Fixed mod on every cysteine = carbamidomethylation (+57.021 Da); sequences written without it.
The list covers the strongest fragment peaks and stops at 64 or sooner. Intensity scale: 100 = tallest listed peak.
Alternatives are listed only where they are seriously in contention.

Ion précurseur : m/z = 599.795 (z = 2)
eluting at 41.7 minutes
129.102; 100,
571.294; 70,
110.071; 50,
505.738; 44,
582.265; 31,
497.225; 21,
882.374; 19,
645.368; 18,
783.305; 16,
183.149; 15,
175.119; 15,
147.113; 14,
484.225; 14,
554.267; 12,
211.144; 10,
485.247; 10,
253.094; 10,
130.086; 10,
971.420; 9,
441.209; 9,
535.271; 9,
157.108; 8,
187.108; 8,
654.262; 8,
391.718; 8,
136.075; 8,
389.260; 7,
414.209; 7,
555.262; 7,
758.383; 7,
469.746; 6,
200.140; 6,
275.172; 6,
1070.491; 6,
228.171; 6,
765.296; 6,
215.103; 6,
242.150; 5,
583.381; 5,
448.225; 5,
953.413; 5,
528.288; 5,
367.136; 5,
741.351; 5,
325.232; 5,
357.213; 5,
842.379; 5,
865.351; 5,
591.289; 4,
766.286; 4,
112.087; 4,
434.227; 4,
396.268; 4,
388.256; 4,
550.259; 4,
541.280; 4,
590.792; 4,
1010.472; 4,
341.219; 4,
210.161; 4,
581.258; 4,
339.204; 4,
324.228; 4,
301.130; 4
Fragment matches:
110.071: imm. H
112.087: imm. R-NH3
157.108: y1-H2O
175.119: y1
187.108: a2
215.103: b2
391.718: y8 2+
484.225: b10 2+
550.259: y11 2+
590.792: prec-H2O 2+
591.289: prec-H2O 2+ 13C
645.368: y7
Ranking:
- VDDSHGSGVLGR, 65%

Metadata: Enzyme used for proteolysis: trypsin. Acquired on Orbitrap Exploris 480 with HCD.